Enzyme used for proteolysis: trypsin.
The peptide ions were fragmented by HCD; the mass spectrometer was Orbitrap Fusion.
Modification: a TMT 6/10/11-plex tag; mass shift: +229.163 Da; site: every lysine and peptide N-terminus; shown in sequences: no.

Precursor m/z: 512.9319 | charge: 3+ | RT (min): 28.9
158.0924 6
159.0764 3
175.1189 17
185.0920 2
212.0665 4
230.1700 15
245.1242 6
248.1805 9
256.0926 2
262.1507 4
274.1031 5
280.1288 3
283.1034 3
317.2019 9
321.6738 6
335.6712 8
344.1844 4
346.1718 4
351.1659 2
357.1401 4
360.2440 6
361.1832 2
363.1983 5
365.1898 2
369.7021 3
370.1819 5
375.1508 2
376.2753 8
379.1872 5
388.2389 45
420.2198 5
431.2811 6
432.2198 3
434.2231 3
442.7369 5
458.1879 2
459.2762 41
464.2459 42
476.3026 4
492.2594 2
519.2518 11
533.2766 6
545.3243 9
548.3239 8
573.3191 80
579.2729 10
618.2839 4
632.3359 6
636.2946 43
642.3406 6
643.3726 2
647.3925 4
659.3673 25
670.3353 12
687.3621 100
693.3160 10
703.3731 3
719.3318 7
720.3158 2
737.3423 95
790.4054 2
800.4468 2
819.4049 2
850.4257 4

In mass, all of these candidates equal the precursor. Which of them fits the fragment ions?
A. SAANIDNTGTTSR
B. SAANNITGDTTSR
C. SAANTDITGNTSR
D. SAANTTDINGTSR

Choose B, SAANNITGDTTSR. Series b and y, matched ions: 8 for A, 14 for B, 8 for C and 9 for D.

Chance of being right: 99%
Ion assignments:
y1 175.1189
y2 262.1507
y3 363.1983
y4 464.2459
y5 579.2729
y6 636.2946
y7 737.3423
y8 850.4257
b1 317.2019
b2 388.2389
b3 459.2762
b4 573.3191
b5 687.3621
b6 800.4468
y1-NH3 158.0924
y2-NH3 245.1242
y3-NH3 346.1718
y6-H2O 618.2839
y7-H2O 719.3318
y7-NH3 720.3158
b5-NH3 670.3353
a2 360.2440
a3 431.2811
a4 545.3243
a5 659.3673
internal TG 159.0764
internal TGD-H2O 256.0926
internal TGD 274.1031
internal TGDT 375.1508
whole tag 230.1700
Probably co-isolated: ASTSSSSALSAGER, 3+, precursor 513.93. Ions: y3 361.1832, y4 432.2198, y5 519.2518, y6 632.3359, y7 703.3731, y8 790.4054